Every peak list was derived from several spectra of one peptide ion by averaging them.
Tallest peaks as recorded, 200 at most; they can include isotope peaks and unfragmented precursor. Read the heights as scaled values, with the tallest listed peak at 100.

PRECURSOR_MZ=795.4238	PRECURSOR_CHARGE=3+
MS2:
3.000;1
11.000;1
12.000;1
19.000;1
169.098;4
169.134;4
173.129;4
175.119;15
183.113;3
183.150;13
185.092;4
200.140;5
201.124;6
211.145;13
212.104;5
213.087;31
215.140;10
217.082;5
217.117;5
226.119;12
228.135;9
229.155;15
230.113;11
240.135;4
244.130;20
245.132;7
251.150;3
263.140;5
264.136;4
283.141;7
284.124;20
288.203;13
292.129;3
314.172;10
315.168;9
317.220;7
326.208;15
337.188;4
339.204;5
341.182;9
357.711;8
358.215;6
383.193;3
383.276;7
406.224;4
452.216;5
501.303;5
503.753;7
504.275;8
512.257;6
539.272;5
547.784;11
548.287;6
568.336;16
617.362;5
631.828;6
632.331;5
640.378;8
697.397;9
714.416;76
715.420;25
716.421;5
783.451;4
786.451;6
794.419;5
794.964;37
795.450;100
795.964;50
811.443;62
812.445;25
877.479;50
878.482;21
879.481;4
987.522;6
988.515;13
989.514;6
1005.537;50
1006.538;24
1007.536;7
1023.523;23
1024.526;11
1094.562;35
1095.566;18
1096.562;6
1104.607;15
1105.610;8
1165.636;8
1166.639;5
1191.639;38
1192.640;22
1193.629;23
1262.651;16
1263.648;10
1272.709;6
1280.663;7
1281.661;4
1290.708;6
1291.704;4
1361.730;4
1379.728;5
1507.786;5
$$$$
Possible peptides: {"RLIEQGNPDAVSVQYPLSELR": "99%"}
Formula: C104H170N30O34; Explained intensity: 71%; Cleavages seen: 15 of 20; Order not fixed by the main ion series: R1-I3, E4-Q5, P8-D9, S18-E19
Fragment matches:
ion	m/z
y(1)	175.12
y(2)	288.20
y(4)	504.28
y(5)	617.36
y(6)	714.42
y(6)^2	357.71
y(7)	877.48
y(8)	1005.54
y(9)	1104.61
y(10)	1191.64
y(11)	1290.71
b(3)	383.28
b(5)	640.38
b(6)	697.40
b(7)	811.44
b(7)^2	406.22
b(9)	1023.52
b(10)	1094.56
b(10)^2	547.78
b(11)	1193.63
b(12)	1280.66
b(13)	1379.73
b(14)	1507.79
y(4)-17^2	244.13
y(8)-18	987.52
y(8)-17	988.52
b(9)-17^2	503.75
b(10)-17^2	539.27
b(12)-18	1262.65
b(12)-18^2	631.83
a(7)	783.45
a(11)	1165.64
prec^2	1192.64
int LS-28	173.13
int LS-18	183.11
int PL-28	183.15
int PD-28	185.09
int VQ-28	200.14
int LS	201.12
int PL	211.15
int NP	212.10
int PD	213.09
int SE	217.08
int VQ	228.14
int QY-28	264.14
int PDA	284.12
int QY	292.13
int SVQ	315.17
int PDAV	383.19
y(6)^2+i	358.22
b(10)^2+i	548.29
b(12)-18^2+i	632.33
y(6)+i	715.42
y(6)+2i	716.42
b(7)+i	812.45
y(7)+i	878.48
y(7)+2i	879.48
y(8)-17+i	989.51
y(8)+i	1006.54
y(8)+2i	1007.54
b(9)+i	1024.53
b(10)+i	1095.57
b(10)+2i	1096.56
y(9)+i	1105.61
a(11)+i	1166.64
b(12)-18+i	1263.65
b(12)+i	1281.66
y(11)+i	1291.70

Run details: The specimen is from Escherichia coli. Which fragmentation method? HCD.